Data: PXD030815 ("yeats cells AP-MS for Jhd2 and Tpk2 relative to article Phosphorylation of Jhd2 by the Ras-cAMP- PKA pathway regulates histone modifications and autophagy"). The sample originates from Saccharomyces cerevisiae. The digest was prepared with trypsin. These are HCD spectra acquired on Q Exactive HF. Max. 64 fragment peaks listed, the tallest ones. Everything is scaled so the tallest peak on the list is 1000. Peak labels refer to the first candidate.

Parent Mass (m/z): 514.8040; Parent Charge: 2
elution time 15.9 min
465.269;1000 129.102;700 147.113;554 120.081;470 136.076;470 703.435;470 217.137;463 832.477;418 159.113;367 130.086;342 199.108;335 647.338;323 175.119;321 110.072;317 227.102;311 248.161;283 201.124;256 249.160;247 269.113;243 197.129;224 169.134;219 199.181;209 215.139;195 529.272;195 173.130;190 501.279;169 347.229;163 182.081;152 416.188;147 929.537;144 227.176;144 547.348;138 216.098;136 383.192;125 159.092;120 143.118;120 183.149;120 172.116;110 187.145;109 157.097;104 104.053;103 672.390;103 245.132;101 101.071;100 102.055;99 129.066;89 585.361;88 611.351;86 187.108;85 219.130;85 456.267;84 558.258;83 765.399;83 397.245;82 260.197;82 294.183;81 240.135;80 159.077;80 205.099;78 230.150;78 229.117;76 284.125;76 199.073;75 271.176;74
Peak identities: 465.269: y9 2+, 129.102: y1-H2O, 147.113: y1, 703.435: y7, 832.477: y8, 130.086: y1-NH3, 197.129: b2, 169.134: a2, 347.229: y3, 929.537: y9, 547.348: y5, 383.192: b4, 102.055: Imm-E, 456.267: y9-H2O 2+, 260.197: y2, 284.125: PEG internal
Candidate: VPEGVTVSIK (99%)
Elemental formula: C46H81N11O15; Matched intensity: 37%; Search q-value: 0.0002; Cleavage: one end was not made by the enzyme; Order not fixed by the main ion series: T6-V7